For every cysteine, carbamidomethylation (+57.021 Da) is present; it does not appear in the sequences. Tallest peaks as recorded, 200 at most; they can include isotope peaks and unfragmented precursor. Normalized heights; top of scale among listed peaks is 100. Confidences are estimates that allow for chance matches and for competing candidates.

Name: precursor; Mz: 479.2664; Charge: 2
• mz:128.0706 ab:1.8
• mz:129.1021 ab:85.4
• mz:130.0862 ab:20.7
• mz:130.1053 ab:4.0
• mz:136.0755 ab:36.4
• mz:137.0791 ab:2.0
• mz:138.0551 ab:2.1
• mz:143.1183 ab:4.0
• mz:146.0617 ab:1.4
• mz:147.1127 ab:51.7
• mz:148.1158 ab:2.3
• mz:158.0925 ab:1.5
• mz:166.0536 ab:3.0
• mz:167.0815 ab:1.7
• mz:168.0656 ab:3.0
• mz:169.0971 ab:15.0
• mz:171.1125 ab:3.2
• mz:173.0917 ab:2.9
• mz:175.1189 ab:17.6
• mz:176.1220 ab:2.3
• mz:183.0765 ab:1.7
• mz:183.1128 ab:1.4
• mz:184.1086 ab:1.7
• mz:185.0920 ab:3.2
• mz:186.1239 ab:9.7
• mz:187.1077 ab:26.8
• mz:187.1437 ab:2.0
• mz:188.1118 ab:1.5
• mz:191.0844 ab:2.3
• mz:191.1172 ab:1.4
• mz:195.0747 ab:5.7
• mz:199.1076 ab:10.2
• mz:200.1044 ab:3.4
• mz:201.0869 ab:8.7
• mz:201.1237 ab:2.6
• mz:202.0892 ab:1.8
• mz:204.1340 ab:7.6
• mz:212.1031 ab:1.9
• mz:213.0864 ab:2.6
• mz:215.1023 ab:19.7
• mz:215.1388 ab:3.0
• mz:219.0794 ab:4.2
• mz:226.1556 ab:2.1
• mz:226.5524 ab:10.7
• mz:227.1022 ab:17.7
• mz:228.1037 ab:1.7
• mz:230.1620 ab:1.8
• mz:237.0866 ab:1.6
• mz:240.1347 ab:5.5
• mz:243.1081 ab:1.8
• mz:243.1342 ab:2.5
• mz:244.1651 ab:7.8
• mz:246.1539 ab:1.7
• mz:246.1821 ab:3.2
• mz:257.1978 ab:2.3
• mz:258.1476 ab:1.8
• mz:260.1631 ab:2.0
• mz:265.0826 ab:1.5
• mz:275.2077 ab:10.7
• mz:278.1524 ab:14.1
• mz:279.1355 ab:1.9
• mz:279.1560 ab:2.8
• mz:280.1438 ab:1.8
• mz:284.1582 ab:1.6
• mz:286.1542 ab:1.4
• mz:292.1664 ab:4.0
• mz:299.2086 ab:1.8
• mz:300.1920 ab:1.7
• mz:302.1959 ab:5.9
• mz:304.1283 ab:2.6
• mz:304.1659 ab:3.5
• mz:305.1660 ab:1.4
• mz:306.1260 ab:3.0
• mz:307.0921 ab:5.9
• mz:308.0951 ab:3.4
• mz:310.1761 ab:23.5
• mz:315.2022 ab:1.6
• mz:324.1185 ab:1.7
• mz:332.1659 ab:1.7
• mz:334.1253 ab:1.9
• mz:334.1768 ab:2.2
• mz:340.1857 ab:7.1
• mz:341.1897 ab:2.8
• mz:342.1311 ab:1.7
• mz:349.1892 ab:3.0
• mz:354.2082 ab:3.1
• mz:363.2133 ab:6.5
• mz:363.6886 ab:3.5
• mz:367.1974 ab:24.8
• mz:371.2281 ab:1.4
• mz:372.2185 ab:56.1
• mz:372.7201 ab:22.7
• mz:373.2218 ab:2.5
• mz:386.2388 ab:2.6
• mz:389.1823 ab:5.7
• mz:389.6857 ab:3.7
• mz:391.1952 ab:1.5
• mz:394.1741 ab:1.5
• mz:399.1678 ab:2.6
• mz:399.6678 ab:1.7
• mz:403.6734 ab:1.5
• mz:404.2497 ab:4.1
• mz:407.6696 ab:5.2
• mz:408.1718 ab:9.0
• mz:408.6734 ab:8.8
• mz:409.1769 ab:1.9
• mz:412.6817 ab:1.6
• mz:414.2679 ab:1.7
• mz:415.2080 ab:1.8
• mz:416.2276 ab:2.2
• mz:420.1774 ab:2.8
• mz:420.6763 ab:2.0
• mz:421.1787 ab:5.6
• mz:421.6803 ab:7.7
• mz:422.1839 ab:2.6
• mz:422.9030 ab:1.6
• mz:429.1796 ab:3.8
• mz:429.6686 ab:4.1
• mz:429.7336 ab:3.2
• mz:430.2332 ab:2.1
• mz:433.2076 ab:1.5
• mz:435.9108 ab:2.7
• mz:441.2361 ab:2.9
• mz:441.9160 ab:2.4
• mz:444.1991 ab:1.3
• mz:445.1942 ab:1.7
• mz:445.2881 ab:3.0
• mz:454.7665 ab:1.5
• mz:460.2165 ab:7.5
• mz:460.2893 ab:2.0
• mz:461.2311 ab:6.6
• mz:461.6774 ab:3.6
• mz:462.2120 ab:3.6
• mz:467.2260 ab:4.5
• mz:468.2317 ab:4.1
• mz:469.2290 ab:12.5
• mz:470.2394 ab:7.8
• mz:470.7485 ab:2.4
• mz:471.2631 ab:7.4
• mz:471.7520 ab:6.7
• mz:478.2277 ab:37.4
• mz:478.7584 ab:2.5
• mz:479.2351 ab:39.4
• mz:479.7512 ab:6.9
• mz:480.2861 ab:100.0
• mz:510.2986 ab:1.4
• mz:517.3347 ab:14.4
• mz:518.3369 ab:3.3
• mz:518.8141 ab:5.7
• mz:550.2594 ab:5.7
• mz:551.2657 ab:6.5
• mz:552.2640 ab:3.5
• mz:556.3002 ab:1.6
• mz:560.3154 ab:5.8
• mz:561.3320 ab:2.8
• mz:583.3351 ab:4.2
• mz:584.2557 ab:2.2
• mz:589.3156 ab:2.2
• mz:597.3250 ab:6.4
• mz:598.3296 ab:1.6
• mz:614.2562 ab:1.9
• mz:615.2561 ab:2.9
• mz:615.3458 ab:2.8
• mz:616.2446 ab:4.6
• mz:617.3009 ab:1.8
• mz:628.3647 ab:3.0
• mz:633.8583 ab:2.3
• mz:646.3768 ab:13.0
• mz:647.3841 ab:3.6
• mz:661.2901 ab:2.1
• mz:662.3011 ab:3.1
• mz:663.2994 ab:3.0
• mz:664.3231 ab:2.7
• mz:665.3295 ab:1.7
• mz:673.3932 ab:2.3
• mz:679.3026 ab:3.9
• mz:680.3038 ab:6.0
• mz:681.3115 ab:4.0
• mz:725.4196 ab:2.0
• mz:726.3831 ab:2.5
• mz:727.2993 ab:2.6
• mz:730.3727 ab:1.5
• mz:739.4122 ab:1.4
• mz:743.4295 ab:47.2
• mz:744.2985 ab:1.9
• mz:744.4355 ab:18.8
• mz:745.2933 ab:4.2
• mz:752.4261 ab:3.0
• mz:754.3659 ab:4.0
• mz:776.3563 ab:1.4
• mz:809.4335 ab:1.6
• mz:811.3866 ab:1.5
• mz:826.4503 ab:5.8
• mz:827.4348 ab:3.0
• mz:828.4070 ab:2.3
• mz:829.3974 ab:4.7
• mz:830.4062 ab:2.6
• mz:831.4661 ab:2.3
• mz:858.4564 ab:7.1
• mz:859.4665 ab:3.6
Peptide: VDPELEKK 99%
PTMs: none
Elemental formula: C42H72N10O15
Explained intensity: 37%
Backbone bonds with an ion: 7 of 7
Source protein: methylmalonyl-CoA mutase (Ferpe_2025, H9UEX9)
Location: 479-486
Protein's organism: Fervidobacterium pennivorans
Order not fixed by the main ion series: none
Fragment matches:
| m/z | ion |
|---|---|
| 129.1021 | y1-H2O |
| 130.0862 | y1-NH3 |
| 130.1053 | y1-H2O iso1 |
| 147.1127 | y1 |
| 148.1158 | y1 iso1 |
| 187.1077 | a2 |
| 188.1118 | a2 iso1 |
| 215.1023 | b2 |
| 257.1978 | y2-H2O |
| 275.2077 | y2 |
| 284.1582 | a3 |
| 324.1185 | DPE-H2O internal |
| 340.1857 | PEL internal |
| 341.1897 | PEL internal iso1 |
| 342.1311 | DPE internal |
| 363.2133 | y6-H2O^2 |
| 371.2281 | LEK internal |
| 372.2185 | y6^2 |
| 372.7201 | y6^2 iso1 |
| 373.2218 | y6^2 iso2 |
| 386.2388 | y3-H2O |
| 404.2497 | y3 |
| 429.7336 | y7^2 |
| 430.2332 | y7^2 iso1 |
| 469.2290 | PELE internal |
| 470.7485 | p-NH3^2 |
| 517.3347 | y4 |
| 518.3369 | y4 iso1 |
| 597.3250 | PELEK internal |
| 598.3296 | PELEK internal iso1 |
| 628.3647 | y5-H2O |
| 646.3768 | y5 |
| 647.3841 | y5 iso1 |
| 725.4196 | y6-H2O |
| 743.4295 | y6 |
| 744.4355 | y6 iso1 |
| 858.4564 | y7 |
| 859.4665 | y7 iso1 |

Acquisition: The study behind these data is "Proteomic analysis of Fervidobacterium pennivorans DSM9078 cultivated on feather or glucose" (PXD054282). Species sampled: Fervidobacterium pennivorans DSM 9078. Experimental condition: strain: DSM 9078; genome: CP003260. Digestion protease: trypsin. The mass spectrometer was Orbitrap Exploris 480.